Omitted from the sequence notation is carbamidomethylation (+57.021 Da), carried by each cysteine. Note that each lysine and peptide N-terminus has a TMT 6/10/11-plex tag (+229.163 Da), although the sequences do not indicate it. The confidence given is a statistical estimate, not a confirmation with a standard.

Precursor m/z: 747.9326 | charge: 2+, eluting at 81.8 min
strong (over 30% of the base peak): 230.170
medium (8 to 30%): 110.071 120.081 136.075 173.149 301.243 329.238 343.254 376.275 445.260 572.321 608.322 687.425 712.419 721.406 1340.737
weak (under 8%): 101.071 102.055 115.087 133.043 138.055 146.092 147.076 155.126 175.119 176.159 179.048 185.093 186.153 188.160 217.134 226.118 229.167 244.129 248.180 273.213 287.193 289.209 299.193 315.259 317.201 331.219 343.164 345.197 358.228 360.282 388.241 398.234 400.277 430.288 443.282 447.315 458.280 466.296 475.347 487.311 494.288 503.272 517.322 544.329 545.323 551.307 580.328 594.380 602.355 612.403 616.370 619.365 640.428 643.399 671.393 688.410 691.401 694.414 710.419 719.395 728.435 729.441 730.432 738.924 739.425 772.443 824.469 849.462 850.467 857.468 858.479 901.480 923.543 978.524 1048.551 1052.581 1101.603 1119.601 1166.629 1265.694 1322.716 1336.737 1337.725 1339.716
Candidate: VNEVTEFAK (high, 99%)
Calculated mass: 1493.8495 Da; Mass error: +0.7 ppm; Matched intensity: 42%; Backbone bonds with an ion: 8 of 8; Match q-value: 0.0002; Termini: one end was not made by the enzyme; Residues whose order the peaks leave open: none
Peaks accounted for: 102.055 (imm E), 120.081 (imm F), 230.170 (intact tag), 301.243 (a(1)), 329.238 (b(1)), 343.164 (NEV internal), 376.275 (y(1)), 430.288 (y(2)-NH3), 443.282 (b(2)), 447.315 (y(2)), 544.329 (a(3)), 572.321 (b(3)), 594.380 (y(3)), 643.399 (a(4)), 671.393 (b(4)), 738.924 (precursor-H2O^2), 739.425 (precursor-NH3^2), 772.443 (b(5)), 824.469 (y(5)), 901.480 (b(6)), 923.543 (y(6)), 1048.551 (b(7)), 1052.581 (y(7)), 1119.601 (b(8)), 1166.629 (y(8))

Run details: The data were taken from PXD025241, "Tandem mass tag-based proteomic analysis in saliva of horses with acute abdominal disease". Taxonomy: Equus caballus. Recorded for this sample: material: saliva; mixed conditions: acute abdominal disease and healthy horses with pooled internal standard. Cleaved with trypsin. Acquired on Q Exactive Plus.